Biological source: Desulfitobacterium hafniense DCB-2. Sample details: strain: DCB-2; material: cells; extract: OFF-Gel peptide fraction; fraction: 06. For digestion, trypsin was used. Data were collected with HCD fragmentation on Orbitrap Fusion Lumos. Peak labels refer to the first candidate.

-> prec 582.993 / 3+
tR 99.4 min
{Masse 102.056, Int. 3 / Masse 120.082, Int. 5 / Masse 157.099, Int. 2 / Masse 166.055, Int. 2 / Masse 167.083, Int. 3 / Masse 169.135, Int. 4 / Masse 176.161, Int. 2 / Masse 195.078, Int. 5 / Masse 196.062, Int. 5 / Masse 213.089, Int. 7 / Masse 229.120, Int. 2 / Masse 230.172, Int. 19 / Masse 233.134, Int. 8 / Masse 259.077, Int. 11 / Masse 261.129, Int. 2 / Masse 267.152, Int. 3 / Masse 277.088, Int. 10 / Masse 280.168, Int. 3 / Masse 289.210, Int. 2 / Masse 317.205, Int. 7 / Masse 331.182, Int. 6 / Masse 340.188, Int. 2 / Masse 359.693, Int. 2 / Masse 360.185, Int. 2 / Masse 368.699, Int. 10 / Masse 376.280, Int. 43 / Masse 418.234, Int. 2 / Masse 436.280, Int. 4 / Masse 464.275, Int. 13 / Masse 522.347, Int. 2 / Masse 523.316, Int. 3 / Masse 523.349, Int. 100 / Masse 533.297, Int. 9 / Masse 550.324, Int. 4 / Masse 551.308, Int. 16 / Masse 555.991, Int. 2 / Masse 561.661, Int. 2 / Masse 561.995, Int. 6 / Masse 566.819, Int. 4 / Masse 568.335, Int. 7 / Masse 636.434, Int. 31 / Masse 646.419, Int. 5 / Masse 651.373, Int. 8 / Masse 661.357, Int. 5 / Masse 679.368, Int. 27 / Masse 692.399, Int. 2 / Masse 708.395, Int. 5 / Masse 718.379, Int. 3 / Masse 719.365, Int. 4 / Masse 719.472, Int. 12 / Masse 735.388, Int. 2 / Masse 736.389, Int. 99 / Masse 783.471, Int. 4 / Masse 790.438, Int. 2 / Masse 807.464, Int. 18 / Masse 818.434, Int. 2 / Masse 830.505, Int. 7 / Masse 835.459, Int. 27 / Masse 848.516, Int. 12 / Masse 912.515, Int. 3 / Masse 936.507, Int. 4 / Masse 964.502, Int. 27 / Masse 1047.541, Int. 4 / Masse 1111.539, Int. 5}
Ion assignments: 376.280 is y1 | 523.349 is y2 | 636.434 is y3 | 783.471 is y4 | 912.515 is y5 | 317.205 is b1 | 464.275 is b2 | 551.308 is b3 | 679.368 is b4 | 736.389 is b5 | 835.459 is b6 | 964.502 is b7 | 1111.539 is b8 | 719.472 is y4-CH4SO | 848.516 is y5-CH4SO | 533.297 is b3-H2O | 661.357 is b4-H2O | 718.379 is b5-H2O | 719.365 is b5-NH3 | 818.434 is b6-NH3 | 1047.541 is b8-CH4SO | 289.210 is a1 | 436.280 is a2 | 523.316 is a3 | 651.373 is a4 | 708.395 is a5 | 807.464 is a6 | 936.507 is a7 | 561.661 is prec-CH4SO+++ | 157.099 is int(GV) | 229.120 is int(VE) | 233.134 is int(M[Oxidation]I-CO) | 259.077 is int(EM[Oxidation]-H2O) | 261.129 is int(M[Oxidation]I) | 277.088 is int(EM[Oxidation]) | 102.056 is immonium E | 120.082 is immonium F | 230.172 is whole tag
Potential peptides:
1) [TMT6plex]-SFSQGVEM[Oxidation]IFK[TMT6plex] 99%
Chemical formula: C74[13C]8H129N15[15N]2O22S
Monoisotopic mass: 1745.9428 Da
Share of listed intensity explained: 85%
Protein: Protein GrpE (grpE, B8FUN5)
Residues: 137-147
Taxon: Desulfitobacterium hafniense
Stretches of unproven order: none